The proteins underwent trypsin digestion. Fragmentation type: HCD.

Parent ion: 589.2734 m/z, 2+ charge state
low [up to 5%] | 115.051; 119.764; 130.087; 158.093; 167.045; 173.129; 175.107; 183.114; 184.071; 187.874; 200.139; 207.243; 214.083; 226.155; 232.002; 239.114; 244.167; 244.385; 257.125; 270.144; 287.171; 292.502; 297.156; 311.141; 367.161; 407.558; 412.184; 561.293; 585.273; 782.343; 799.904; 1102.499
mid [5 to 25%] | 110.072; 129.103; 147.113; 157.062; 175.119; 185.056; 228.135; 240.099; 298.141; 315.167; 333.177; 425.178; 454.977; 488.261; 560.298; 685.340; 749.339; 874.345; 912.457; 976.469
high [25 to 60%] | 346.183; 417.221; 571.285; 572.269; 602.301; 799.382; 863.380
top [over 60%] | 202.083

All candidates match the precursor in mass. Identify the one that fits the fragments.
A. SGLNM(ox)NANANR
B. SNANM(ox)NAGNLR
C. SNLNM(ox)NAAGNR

SNLNM(ox)NAAGNR, choice C. Matched b and y ions by option: 1 for A, 3 for B and 10 for C.

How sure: 99%
Marked peaks: 175.119 [y1], 346.183 [y3], 417.221 [y4], 488.261 [y5], 602.301 [y6], 749.339 [y7], 863.380 [y8], 976.469 [y9], 202.083 [b2], 315.167 [b3], 158.093 [y1-NH3], 585.273 [y6-NH3], 685.340 [y7-CH4SO], 799.382 [y8-CH4SO], 184.071 [b2-H2O], 185.056 [b2-NH3], 297.156 [b3-H2O], 298.141 [b3-NH3], 412.184 [b4-NH3], 287.171 [a3], 200.139 [NL-CO internal], 228.135 [NL internal], 257.125 [NAA internal]